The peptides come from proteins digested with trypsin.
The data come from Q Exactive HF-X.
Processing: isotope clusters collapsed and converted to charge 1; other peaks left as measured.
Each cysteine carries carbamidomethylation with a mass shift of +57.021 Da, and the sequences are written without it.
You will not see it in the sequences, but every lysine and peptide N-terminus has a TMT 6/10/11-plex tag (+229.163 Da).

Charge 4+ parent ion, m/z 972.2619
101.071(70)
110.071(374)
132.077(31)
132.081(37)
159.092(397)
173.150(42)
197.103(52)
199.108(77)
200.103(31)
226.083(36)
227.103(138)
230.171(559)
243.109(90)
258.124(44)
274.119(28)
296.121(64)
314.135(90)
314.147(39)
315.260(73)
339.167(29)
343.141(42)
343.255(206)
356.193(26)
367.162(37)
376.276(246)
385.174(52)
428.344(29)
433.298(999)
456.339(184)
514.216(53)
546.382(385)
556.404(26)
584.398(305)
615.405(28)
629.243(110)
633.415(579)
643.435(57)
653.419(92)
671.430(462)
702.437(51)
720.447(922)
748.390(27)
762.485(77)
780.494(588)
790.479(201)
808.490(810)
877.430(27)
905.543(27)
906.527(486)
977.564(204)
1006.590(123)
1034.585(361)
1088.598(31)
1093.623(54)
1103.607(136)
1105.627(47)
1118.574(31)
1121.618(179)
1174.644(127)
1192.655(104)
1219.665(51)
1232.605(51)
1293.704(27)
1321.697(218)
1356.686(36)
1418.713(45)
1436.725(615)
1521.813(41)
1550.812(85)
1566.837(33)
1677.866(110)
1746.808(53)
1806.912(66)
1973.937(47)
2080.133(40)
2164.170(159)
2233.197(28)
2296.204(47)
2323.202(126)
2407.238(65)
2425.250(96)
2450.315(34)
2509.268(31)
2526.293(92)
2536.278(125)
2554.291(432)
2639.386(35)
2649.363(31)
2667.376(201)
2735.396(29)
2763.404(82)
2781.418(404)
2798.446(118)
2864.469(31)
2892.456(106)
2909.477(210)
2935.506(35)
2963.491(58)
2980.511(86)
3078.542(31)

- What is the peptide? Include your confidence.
  LIQSHPESAEDLQEKCTELNQAWSSLGK [99%]

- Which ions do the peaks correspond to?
  101.071 Q immonium | 110.071 H immonium | 159.092 W immonium | 199.108 PE-CO internal | 200.103 QA internal | 227.103 PE internal | 230.171 intact tag | 243.109 NQ internal | 258.124 AW internal | 274.119 WS internal | 314.135 PES internal | 314.147 NQA internal | 315.260 a1 | 343.255 b1 | 356.193 LNQ internal | 376.276 y1 | 385.174 PESA internal | 428.344 a2 | 433.298 y2 | 456.339 b2 | 514.216 PESAE internal | 546.382 y3 | 556.404 a3 | 584.398 b3 | 615.405 y4-H2O | 629.243 PESAED internal | 633.415 y4 | 643.435 a4 | 653.419 b4-H2O | 671.430 b4 | 702.437 y5-H2O | 720.447 y5 | 748.390 EKCT internal | 780.494 a5 | 790.479 b5-H2O | 808.490 b5 | 905.543 b6 | 906.527 y6 | 977.564 y7 | 1006.590 a7 | 1034.585 b7 | 1088.598 y8-NH3 | 1093.623 a8 | 1103.607 b8-H2O | 1105.627 y8 | 1121.618 b8 | 1174.644 b9-H2O | 1192.655 b9 | 1219.665 y9 | 1293.704 a10 | 1321.697 b10 | 1418.713 b11-H2O | 1436.725 b11 | 1677.866 b13 | 1806.912 b14 | 2080.133 y14 | 2164.170 b15 | 2407.238 b17-H2O | 2425.250 b17 | 2450.315 y17 | 2526.293 a18 | 2536.278 b18-H2O | 2554.291 b18 | 2639.386 a19 | 2649.363 b19-H2O | 2667.376 b19 | 2763.404 b20-H2O | 2781.418 b20 | 2892.456 b21-NH3 | 2909.477 b21 | 2963.491 b22-NH3 | 2980.511 b22 | 3078.542 y23

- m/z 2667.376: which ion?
  m/z: 2667.376 | Ion: b19 | Description: the first 19 residues (LIQSHPESAEDLQEKCTEL), charge 1+